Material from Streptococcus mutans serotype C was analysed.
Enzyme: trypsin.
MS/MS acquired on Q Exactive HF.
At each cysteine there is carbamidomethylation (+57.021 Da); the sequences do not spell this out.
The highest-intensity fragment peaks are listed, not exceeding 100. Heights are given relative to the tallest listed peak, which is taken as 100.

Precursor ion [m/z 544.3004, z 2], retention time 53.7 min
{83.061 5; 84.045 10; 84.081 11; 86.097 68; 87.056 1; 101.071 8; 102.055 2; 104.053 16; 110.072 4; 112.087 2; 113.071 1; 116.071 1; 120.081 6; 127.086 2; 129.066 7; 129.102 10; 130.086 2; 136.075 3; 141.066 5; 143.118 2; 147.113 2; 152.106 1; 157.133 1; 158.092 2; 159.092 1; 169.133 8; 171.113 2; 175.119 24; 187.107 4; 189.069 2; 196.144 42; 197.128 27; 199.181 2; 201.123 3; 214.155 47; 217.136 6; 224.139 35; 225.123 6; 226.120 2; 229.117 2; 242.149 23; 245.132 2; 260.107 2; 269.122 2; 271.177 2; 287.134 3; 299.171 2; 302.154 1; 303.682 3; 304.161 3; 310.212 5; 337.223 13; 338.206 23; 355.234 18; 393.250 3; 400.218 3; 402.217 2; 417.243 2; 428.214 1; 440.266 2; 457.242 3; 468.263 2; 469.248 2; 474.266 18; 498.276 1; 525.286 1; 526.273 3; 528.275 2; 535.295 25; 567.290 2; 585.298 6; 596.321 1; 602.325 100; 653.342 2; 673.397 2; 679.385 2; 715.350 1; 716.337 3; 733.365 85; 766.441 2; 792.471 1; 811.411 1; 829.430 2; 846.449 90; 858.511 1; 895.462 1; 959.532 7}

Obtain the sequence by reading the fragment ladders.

The precursor at m/z 544.3004, charge 2+, has a neutral mass of 1086.586 Da.

For the y series, read from the C-terminus and start from water plus a proton (19.018):
y1 175.119: +156.101 = R
y2 304.161: +129.042 = E
y3 417.243: +113.082 = L/I
y4 474.266: +57.023 = G
y 602.325: +128.059 = perhaps Q, or A + G (order unknown)
y 733.365: +131.040 = M
y 846.449: +113.084 = L/I
y 959.532: +113.083 = L/I
Taking the last y ion from MH+ leaves 128.06 = Q

b ladder, read from the N-terminal end, beginning with a proton (1.007):
b2 242.149: +241.142 = perhaps L/I + Q (order unknown)
b3 355.234: +113.085 = L/I

These singly charged ions give only part of the sequence: QLLM{128.059}GLER. Leu and Ile weigh the same, so both are written L.

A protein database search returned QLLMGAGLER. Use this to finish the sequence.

GA accounts for the 128.059 gap (calc. 128.059).
The peptide's calculated mass is 1086.586 Da.

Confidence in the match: 99%
Fragment matches:
| m/z | ion |
|---|---|
| 175.12 | y1 |
| 304.16 | y2 |
| 417.24 | y3 |
| 474.27 | y4 |
| 602.33 | y6 |
| 733.37 | y7 |
| 846.45 | y8 |
| 959.53 | y9 |
| 242.15 | b2 |
| 355.23 | b3 |
| 158.09 | y1-NH3 |
| 287.13 | y2-NH3 |
| 400.22 | y3-NH3 |
| 457.24 | y4-NH3 |
| 528.28 | y5-NH3 |
| 585.30 | y6-NH3 |
| 715.35 | y7-H2O |
| 716.34 | y7-NH3 |
| 829.43 | y8-NH3 |
| 224.14 | b2-H2O |
| 225.12 | b2-NH3 |
| 337.22 | b3-H2O |
| 338.21 | b3-NH3 |
| 468.26 | b4-H2O |
| 469.25 | b4-NH3 |
| 525.29 | b5-H2O |
| 526.27 | b5-NH3 |
| 596.32 | b6-H2O |
| 653.34 | b7-H2O |
| 895.46 | b9-H2O |
| 101.07 | a1 |
| 214.16 | a2 |
| 535.30 | prec-H2O²⁺ |
| 129.07 | int(GA) |
| 143.12 | int(GL-CO) |
| 171.11 | int(GL) |
| 189.07 | int(MG) |
| 217.14 | int(LM-CO) |
| 245.13 | int(LM) |
| 260.11 | int(MGA) |
| 299.17 | int(GAGL) |
| 302.15 | int(LMG) |
| 84.05 | immonium E-H2O |
| 86.10 | immonium L/I |
| 102.06 | immonium E |
| 104.05 | immonium M |
| 112.09 | immonium R-NH3 |